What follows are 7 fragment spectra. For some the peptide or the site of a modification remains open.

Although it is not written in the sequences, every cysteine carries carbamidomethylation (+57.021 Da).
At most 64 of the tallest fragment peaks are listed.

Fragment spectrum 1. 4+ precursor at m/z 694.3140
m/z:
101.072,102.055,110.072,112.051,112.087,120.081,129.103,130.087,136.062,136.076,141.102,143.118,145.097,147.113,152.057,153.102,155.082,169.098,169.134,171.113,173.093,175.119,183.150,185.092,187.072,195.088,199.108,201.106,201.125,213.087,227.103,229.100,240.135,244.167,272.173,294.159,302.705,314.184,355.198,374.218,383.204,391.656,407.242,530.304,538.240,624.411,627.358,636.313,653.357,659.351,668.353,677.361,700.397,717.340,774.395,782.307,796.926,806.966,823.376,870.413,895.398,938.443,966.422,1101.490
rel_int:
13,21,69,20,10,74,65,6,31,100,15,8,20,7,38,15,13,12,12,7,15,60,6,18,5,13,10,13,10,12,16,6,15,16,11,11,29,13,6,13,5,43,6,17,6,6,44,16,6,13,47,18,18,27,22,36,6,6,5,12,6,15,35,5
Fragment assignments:
175.119  y1
700.397  y6
717.340  y12^2
823.376  y14^2
538.240  b4
782.307  b6
391.656  b6^2
895.398  b7
966.422  b8
668.353  y12-H3PO4^2
774.395  y14-H3PO4^2
383.204  int(PER)
102.055  imm(E)
110.072  imm(H)
112.087  imm(R-NH3)
136.076  imm(Y)
Proposed sequence: RHEDEDLAYPDPERPSS(ph)PSLLDR
Est. probability: 0.80
Lower-ranked matches: RHEDEDLAYPDPERPS(ph)SPSLLDR - 0.10
Taxon: Neurospora crassa

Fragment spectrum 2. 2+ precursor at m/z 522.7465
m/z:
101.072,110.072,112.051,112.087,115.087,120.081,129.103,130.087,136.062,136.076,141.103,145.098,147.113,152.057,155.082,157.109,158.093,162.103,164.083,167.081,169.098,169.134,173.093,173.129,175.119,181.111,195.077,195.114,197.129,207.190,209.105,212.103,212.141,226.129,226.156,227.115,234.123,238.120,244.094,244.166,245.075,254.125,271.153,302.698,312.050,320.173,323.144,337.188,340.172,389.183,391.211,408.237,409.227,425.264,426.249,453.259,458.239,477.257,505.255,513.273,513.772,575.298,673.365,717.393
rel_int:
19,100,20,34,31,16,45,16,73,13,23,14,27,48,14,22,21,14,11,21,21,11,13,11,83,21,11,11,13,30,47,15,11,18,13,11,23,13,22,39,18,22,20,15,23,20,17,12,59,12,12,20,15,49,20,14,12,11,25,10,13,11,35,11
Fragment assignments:
147.113  y1
244.166  y2
209.105  b2
129.103  y1-H2O
130.087  y1-NH3
226.156  y2-H2O
391.211  b4-H3PO4
181.111  a2
110.072  imm(H)
Proposed sequence: HAS(ph)LGPGTPK
Est. probability: 0.70
Lower-ranked matches: HASLGPGT(ph)PK - 0.15
Taxon: Neurospora crassa

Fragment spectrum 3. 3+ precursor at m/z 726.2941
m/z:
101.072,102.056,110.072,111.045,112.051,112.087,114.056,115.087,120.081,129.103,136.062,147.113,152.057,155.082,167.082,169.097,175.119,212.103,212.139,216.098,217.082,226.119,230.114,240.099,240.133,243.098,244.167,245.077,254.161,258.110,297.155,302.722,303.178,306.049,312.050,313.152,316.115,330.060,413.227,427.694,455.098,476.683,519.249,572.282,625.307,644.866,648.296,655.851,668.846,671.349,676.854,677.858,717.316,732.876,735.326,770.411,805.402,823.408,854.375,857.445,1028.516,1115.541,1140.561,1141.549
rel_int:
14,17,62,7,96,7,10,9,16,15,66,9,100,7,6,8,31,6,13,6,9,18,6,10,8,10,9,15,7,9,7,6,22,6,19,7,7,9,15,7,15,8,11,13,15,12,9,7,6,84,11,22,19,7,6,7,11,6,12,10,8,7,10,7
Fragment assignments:
175.119  y1
303.178  y2
519.249  y4
648.296  y5
476.683  y7^2
114.056  b1
243.098  b2
717.316  y6-H3PO4
854.375  y7-H3PO4
427.694  y7-H3PO4^2
101.072  imm(Q)
102.056  imm(E)
110.072  imm(H)
112.087  imm(R-NH3)
120.081  imm(F)
Proposed sequence: (ac)-AEQEHNGVNGFHS(ph)ESEQR
Est. probability: 0.90
Mods: acetylation on the N-terminus and phosphorylation on S13; Calculated monoisotopic mass: 2175.8607 Da; Precursor error: -0.1 ppm; Taxon: Neurospora crassa

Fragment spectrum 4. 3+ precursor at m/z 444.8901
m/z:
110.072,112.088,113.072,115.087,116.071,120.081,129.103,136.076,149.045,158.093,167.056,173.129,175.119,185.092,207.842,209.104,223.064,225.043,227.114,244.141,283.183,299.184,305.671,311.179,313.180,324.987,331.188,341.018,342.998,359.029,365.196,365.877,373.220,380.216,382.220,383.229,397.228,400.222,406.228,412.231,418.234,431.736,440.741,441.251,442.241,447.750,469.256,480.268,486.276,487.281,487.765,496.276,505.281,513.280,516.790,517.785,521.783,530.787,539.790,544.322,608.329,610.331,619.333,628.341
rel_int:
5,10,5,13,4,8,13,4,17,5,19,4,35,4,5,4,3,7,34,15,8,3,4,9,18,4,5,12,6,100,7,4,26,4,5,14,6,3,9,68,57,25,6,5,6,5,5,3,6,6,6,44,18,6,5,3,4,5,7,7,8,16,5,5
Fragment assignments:
175.119  y1
373.220  y3
244.141  b2
469.256  b5
313.180  b6^2
397.228  b8^2
158.093  y1-NH3
442.241  y4-H3PO4
513.280  y5-H3PO4
610.331  y6-H3PO4
305.671  y6-H3PO4^2
447.750  y9-H3PO4^2
496.276  y10-H3PO4^2
227.114  b2-NH3
608.329  b6-NH3
431.736  b9-H3PO4^2
480.268  b10-H3PO4^2
530.787  b11-H3PO4^2
412.231  prec-H3PO4^3
382.220  int(RPGA)
112.088  imm(R-NH3)
Proposed sequence: SRPGARPAS(ph)PTR
Est. probability: 0.98
Mods: phosphorylation on S9; Calculated monoisotopic mass: 1331.6459 Da; Precursor error: +1.9 ppm; Taxon: Neurospora crassa

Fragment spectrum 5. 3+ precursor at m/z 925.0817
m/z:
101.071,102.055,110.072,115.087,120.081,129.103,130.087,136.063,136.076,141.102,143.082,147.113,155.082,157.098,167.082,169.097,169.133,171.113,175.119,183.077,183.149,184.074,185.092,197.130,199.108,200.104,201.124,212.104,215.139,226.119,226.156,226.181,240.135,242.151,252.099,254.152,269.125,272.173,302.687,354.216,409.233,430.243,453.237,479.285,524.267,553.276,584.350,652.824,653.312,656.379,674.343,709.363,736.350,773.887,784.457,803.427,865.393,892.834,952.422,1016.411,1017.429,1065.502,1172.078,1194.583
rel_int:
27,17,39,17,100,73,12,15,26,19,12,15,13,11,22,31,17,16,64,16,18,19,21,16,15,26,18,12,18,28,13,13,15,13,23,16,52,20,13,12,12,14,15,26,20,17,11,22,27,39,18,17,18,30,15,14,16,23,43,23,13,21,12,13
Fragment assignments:
175.119  y1
524.267  y4
653.312  y5
1016.411  y8
200.104  b2
736.350  y6-CH4SO
865.393  y7-CH4SO
952.422  y8-CH4SO
1065.502  y9-CH4SO
183.077  b2-NH3
269.125  b3-H3PO4
803.427  b8-H3PO4
652.824  b13-H3PO4^2
709.363  b14-H3PO4^2
773.887  b15-H3PO4^2
242.151  int(LAG)
101.071  imm(Q)
102.055  imm(E)
110.072  imm(H)
120.081  imm(F)
Proposed sequence: AQS(ph)LAGHRPSSTELEISEM(ox)EAMFR
Est. probability: 0.80

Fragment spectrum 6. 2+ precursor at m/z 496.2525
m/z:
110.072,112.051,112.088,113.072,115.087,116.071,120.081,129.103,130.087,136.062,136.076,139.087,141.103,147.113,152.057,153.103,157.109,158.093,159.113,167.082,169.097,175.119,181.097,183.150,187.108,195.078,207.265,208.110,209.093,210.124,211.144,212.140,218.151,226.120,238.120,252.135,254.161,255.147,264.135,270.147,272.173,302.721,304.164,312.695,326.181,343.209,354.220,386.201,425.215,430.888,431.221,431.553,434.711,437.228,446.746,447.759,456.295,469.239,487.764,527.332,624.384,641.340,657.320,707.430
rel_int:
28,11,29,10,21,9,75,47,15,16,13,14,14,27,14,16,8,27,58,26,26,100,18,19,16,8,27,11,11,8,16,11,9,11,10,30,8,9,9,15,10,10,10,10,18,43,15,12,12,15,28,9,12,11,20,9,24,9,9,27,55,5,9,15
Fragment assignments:
175.119  y1
343.209  y3
456.295  y4
527.332  y5
624.384  y6
312.695  y6^2
187.108  b2
157.109  y1-H2O
158.093  y1-NH3
326.181  y3-NH3
169.097  b2-H2O
270.147  b3-H3PO4
159.113  a2
112.088  imm(R-NH3)
Proposed sequence: SVT(ph)PAIPAR
Est. probability: 0.98
Mods: phosphorylation on T3; Calculated monoisotopic mass: 990.4899 Da; Precursor error: +0.5 ppm; Taxon: Neurospora crassa

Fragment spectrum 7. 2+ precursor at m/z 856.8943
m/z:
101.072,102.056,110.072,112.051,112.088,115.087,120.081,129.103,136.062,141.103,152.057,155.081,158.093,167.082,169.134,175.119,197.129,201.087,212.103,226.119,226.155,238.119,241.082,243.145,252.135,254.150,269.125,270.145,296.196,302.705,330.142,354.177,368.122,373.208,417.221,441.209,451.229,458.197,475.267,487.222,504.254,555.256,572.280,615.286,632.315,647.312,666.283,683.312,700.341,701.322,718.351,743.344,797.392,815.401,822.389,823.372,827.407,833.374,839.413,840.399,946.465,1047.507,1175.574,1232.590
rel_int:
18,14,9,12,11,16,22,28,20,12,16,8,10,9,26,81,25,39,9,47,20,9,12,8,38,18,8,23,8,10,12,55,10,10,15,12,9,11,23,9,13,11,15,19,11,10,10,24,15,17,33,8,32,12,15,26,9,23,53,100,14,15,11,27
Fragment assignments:
175.119  y1
475.267  y4
647.312  y6
718.351  y7
833.374  y8
946.465  y9
1047.507  y10
1175.574  y12
1232.590  y13
368.122  b3
666.283  b7
158.093  y1-NH3
572.280  y5-H2O
700.341  y7-H2O
701.322  y7-NH3
270.145  b3-H3PO4
112.088  imm(R-NH3)
Proposed sequence: VS(ph)TIGGATIDAGDSNVR
Est. probability: 0.55
Lower-ranked matches: VST(ph)IGGATIDAGDSNVR - 0.45
Taxon: Neurospora crassa

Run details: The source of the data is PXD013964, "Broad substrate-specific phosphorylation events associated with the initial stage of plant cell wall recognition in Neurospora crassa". The sample is from Neurospora crassa. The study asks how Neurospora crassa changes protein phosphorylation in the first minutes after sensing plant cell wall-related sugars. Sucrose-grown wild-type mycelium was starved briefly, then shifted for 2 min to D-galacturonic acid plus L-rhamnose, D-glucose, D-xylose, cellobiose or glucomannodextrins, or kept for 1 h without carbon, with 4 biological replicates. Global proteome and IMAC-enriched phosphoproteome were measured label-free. Proteolysis was carried out with trypsin. Run on Q Exactive.